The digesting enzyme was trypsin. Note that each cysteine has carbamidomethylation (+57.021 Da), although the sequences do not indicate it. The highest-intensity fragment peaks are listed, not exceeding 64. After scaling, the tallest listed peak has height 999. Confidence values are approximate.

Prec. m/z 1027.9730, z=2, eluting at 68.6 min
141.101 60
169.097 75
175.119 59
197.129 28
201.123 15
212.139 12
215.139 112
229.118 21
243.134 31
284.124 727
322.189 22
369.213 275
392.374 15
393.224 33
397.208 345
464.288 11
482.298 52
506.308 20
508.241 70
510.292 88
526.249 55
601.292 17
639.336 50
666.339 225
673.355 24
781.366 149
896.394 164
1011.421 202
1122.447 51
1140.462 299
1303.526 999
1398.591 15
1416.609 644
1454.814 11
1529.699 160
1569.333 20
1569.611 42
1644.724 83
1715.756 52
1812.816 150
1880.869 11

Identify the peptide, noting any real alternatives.
EIPADIIYEDDDCLAFR
Confidence: 0.99

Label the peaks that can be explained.
175.119 y1, 322.189 y2, 393.224 y3, 506.308 y4, 666.339 y5, 781.366 y6, 896.394 y7, 1011.421 y8, 1140.462 y9, 1303.526 y10, 1416.609 y11, 1529.699 y12, 1644.724 y13, 1715.756 y14, 1812.816 y15, 243.134 b2, 526.249 b5, 639.336 b6, 1122.447 y9-H2O, 1398.591 y11-H2O, 508.241 b5-H2O, 215.139 a2, 141.101 PA-CO internal, 169.097 PA internal, 201.123 DI-CO internal, 229.118 DI internal, 284.124 PAD internal, 397.208 IPAD internal, 510.292 PADII internal, 673.355 PADIIY internal

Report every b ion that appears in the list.
b2, b5 and b6.

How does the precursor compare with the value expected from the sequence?
From the calculated m/z, 1027.9724, an error of +0.6 ppm follows.